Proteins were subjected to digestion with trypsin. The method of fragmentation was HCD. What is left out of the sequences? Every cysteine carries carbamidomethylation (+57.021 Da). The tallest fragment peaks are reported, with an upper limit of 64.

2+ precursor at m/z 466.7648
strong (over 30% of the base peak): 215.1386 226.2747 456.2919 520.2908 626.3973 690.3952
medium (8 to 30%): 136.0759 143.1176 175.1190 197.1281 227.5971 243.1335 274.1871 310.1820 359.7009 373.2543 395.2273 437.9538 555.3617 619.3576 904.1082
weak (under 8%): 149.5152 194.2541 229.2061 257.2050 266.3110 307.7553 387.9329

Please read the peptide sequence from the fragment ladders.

With m/z 466.7648 and charge 2+, the precursor has a neutral mass of 931.515 Da.

y series, reading in from the C-terminus, initial value water plus a proton (19.018):
y1 175.1190: +156.1012 = R
y2 274.1871: +99.0681 = V
y3 373.2543: +99.0672 = V
y4 520.2908: +147.0365 = M(+15.99)
y5 619.3576: +99.0668 = V
y6 690.3952: +71.0376 = A
Intact peptide (MH+) less the final y ion: 242.13 = a gap that fits E + L/I, or K + N (order open)

Together the steps give [242.13]AVM(+15.99)VVR, with each open stretch written as its mass.

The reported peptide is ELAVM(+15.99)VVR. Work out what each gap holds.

EL accounts for the 242.13 gap (calc. 242.127).
Its calculated mass is 931.516 Da, and the precursor gives 931.515.

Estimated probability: 99%
What each peak is: 175.1190 [y1], 274.1871 [y2], 373.2543 [y3], 520.2908 [y4], 619.3576 [y5], 310.1820 [y5²⁺], 690.3952 [y6], 243.1335 [b2], 456.2919 [y4-CH4SO], 555.3617 [y5-CH4SO], 626.3973 [y6-CH4SO], 395.2273 [b4-H2O], 215.1386 [a2]